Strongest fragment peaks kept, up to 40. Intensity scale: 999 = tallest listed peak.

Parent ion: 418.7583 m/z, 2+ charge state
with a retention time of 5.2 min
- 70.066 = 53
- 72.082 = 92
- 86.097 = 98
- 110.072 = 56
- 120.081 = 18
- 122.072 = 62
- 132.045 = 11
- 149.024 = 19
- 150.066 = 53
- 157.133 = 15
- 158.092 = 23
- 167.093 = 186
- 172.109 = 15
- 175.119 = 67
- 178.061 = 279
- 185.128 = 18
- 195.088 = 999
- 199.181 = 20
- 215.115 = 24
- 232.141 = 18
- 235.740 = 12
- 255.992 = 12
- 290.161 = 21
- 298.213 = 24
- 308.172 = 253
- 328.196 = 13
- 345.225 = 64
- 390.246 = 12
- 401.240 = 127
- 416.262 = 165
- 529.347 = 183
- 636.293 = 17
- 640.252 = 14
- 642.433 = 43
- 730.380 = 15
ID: GHIIAIGR [high, 99%]
Modifications: none | Error: -0.9 ppm | Matched intensity: 74% | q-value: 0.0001 | Order not shown by the fragments: none
Marked peaks:
- immonium L/I, 86.097
- immonium H, 110.072
- int IA-CO, 157.133
- y1-NH3, 158.092
- a2, 167.093
- y1, 175.119
- int IA, 185.128
- b2, 195.088
- y2-NH3, 215.115
- y2, 232.141
- b3-H2O, 290.161
- int IIA, 298.213
- b3, 308.172
- y3-NH3, 328.196
- y3, 345.225
- y7^2, 390.246
- y4, 416.262
- y5, 529.347
- y6, 642.433

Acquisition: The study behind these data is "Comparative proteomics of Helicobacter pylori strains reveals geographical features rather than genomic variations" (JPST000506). The sample: organism: Helicobacter pylori. Proteins were subjected to digestion with trypsin.